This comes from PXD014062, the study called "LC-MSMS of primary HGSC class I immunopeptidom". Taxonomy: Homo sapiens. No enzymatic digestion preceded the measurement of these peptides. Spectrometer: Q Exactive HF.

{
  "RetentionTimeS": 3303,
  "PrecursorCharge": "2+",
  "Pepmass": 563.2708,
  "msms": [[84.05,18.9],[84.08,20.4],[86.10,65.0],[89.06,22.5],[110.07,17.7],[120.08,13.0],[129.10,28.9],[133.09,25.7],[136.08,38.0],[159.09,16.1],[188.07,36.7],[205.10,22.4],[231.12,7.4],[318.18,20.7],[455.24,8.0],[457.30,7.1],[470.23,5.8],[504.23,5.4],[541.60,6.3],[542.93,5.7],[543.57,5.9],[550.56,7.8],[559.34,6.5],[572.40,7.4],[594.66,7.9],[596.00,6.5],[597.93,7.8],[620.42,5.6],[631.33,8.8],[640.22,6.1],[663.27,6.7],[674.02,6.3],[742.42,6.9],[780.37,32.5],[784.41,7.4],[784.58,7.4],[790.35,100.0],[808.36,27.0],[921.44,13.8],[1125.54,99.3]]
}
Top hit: [-17.0265]-QETSNKHLW [confident]
Modified residues: cyclisation to pyroglutamate on the N-terminus; Molecular formula: C50H72N14O16; Cleavages seen: 4 of 8; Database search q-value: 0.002; Protein match: Epiplakin (EPPK1, P58107); Species: Homo sapiens
Peak identities: y1 at 205.10; y2 at 318.18; y3 at 455.24; y6 at 784.41; b7 at 808.36; b8 at 921.44; b7-H2O at 790.35; a1 at 84.05; a7 at 780.37; prec at 1125.54; immonium K-NH3 at 84.08; immonium L/I at 86.10; immonium H at 110.07; immonium W at 159.09